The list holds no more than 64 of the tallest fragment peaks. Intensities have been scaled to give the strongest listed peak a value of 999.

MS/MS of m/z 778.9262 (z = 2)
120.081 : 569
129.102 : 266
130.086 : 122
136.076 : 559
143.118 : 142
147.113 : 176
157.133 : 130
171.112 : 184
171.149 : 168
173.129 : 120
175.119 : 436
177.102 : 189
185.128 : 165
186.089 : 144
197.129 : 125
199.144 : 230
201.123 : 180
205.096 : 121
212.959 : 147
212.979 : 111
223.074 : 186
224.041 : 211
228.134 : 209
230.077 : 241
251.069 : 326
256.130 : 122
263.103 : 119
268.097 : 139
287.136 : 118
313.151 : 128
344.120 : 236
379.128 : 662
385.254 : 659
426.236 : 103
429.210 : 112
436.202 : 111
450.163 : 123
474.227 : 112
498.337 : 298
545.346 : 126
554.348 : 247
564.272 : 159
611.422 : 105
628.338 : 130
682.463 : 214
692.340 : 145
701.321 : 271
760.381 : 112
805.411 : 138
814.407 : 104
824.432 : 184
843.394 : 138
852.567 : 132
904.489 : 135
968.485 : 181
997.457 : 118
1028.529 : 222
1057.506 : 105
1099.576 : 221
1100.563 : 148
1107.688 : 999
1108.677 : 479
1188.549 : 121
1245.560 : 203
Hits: {"C[Trioxidation]VQAPGTGLALLPLR": "85%", "anything else": "15%"}
Modifications: trioxidation on C1; Source protein: Epiplakin 1 (EPPK1, A0A3Q1LMV9); Residues: 217-231; Neutral mass: 1555.838 Da; Residues the ladder does not order: C1-V2, P5-T7, G8-L9, P13-L14
Fragment assignments: y1+ 175.119, a2+ 223.074, b2+ 251.069, int. PGT 256.130, int. PGTG 313.151, b3+ 379.128, y3+ 385.254, int. PGTGL 426.236, b4+ 450.163, y4+ 498.337, y11-H2O++ 545.346, y11++ 554.348, y5+ 611.422, y6+ 682.463, y8+ 852.567, y11+ 1107.688

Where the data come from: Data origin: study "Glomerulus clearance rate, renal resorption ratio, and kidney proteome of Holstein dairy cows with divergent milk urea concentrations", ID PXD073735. Sample source (organism): Bos taurus. The sample: strain: German Holstein; material: kidney cortex and medulla; medium: total mixed ration, 15% crude protein. Cleavage enzyme: trypsin. Recorded on Q Exactive HF.